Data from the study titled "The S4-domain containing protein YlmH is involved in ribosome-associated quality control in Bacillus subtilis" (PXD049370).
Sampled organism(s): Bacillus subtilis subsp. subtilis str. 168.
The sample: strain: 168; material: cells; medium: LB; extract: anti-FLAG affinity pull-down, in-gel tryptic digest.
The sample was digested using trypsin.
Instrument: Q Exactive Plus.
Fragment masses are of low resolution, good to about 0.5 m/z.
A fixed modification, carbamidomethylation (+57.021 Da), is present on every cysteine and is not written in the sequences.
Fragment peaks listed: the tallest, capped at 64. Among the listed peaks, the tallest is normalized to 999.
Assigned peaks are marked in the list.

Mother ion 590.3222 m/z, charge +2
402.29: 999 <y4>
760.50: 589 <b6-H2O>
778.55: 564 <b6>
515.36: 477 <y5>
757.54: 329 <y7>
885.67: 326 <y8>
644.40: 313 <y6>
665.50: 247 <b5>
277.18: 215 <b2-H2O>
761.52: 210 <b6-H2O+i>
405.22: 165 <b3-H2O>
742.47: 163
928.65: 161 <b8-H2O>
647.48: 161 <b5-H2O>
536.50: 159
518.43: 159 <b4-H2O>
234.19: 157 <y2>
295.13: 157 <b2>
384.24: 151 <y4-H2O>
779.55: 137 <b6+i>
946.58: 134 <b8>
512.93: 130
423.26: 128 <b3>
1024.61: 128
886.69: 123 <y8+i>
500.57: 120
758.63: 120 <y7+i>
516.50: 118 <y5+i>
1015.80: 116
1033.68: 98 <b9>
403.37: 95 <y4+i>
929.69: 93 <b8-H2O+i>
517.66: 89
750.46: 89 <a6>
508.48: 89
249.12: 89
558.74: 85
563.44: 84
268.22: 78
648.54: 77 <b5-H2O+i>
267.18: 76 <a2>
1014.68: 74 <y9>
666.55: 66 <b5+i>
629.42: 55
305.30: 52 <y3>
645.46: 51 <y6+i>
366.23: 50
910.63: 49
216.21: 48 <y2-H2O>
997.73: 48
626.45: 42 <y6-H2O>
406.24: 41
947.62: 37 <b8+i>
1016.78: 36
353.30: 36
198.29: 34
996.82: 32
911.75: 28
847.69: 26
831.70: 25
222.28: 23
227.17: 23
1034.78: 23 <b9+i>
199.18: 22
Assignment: [+27.9949]-HEKLEIPASK - 0.90
Modified residues: formylation on the N-terminus; Formula: C52H86N14O17; Precursor mass error: +0.3 ppm; Explained intensity: 79%; Bond coverage: 9 of 9; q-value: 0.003; Organism: Bacillus subtilis; Measured neutral mass: 1178.630 Da; Order not fixed by the main ion series: none